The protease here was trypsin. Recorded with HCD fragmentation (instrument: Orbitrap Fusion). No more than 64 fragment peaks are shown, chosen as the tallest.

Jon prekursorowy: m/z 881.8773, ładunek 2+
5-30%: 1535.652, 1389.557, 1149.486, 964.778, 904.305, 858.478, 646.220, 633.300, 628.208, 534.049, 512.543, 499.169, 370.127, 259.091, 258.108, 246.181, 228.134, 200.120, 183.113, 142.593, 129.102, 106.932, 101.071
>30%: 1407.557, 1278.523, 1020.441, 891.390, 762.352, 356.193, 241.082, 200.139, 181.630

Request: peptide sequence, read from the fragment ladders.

Precursor m/z 881.8773 at 2+ works out to 1761.740 Da neutral mass.

y ions: C-terminus first, starting mass water plus a proton (19.018):
y2 246.181: +227.163 = a gap that may be K + V (this step gives no order)
y(n) 633.300: +387.119 = an open gap
y(n) 762.352: +129.052 = E
y(n) 891.390: +129.038 = E
y(n) 1020.441: +129.051 = E
y(n) 1149.486: +129.045 = E
y(n) 1278.523: +129.037 = E
y(n) 1407.557: +129.034 = E
How far from the last y ion to MH+? 355.19 = an open gap

With a proton (1.007) as the starting point, the b ladder from the N-terminus reads:
b2 228.134: +227.127 = a gap that may be A + R, or L/I + N, or Q + V (this step gives no order)
b3 356.193: +128.059 = Q

Together the steps give <227.127>QEEEEEE<387.119><227.163>, with each open stretch written as its mass.

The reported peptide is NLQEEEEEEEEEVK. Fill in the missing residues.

NL weighs 227.127, for the gap of 227.127.
EEE weighs 387.128, for the gap of 387.119.
VK weighs 227.163, for the gap of 227.163.
Total: 1761.743 Da calculated, 1761.740 Da from the precursor.

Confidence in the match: 99%
Interpreted peaks:
246.181 → y_2
633.300 → y_5
762.352 → y_6
891.390 → y_7
1020.441 → y_8
1149.486 → y_9
1278.523 → y_10
1407.557 → y_11
1535.652 → y_12
228.134 → b_2
356.193 → b_3
129.102 → y_1-H2O
1389.557 → y_11-H2O
200.139 → a_2
241.082 → int EE-H2O
258.108 → int QE
259.091 → int EE
101.071 → Q immonium